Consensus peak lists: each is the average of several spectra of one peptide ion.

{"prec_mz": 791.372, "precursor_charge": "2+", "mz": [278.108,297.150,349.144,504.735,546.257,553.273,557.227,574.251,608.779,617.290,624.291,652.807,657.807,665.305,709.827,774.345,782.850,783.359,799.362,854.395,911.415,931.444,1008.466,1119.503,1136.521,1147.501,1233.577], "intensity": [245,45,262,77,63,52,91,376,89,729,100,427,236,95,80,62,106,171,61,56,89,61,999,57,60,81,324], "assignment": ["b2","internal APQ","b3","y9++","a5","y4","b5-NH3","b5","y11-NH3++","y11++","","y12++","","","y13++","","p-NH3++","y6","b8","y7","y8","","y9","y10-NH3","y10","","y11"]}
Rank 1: YNAPQPGAETFQMK
Confidence: 0.99
Modified residues: none
Monoisotopic mass: 1580.7293 Da

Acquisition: The sample was obtained from Zea mays. Frag. method: CID.